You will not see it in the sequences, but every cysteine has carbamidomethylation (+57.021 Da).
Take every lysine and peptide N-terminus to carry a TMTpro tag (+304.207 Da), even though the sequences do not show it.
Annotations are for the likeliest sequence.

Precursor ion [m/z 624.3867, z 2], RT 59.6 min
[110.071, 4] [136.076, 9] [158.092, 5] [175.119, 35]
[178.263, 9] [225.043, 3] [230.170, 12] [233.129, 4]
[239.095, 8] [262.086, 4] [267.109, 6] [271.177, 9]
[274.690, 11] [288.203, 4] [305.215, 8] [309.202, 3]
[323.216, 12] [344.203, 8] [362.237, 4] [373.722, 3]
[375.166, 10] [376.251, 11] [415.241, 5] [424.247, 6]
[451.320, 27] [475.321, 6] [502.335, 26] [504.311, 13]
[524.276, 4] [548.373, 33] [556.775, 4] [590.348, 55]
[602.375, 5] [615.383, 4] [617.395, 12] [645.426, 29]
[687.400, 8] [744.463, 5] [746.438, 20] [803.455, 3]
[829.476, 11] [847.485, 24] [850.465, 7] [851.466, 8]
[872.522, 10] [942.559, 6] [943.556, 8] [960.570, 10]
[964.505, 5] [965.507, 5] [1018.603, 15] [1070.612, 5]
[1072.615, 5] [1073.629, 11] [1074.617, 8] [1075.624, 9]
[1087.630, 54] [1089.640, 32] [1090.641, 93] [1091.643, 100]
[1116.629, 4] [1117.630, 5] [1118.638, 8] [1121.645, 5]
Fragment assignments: y1 = 175.12, y2 = 288.20, y4 = 502.34, y6 = 744.46, y7 = 872.52, b1 = 376.25, b2 = 504.31, b3 = 617.40, b4 = 746.44, b5 = 847.49, b6 = 960.57, y1-17 = 158.09, y2-17 = 271.18, b5-18 = 829.48, b6-18 = 942.56, parent-18^2+ = 615.38, intact tag = 305.22
Top candidate: AQLETILR
Conf.: 99%
Formula: C49[13C]7H99N13[15N]2O16
Calculated mass: 1246.7570 Da
Mass error: +1.5 ppm
Matched intensity: 24%
Bond coverage: 7 of 7
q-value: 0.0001
Protein match: Epidermal growth factor receptor substrate 15-like 1 (Eps15l1, Q60902)
Order not fixed by the main ion series: none
Further peaks fit a co-eluting peptide: GLDPYNM(ox)LPPK [z=3] - y1 = 451.32, b2 = 475.32, y2 = 548.37, b3 = 590.35, y3 = 645.43, b4 = 687.40, b5 = 850.47, b6 = 964.51

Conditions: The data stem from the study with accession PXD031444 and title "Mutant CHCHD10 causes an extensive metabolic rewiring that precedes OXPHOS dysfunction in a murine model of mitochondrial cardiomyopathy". The specimen is from Mus musculus. The sample was digested using trypsin. Acquisition: HCD on Orbitrap Fusion Lumos.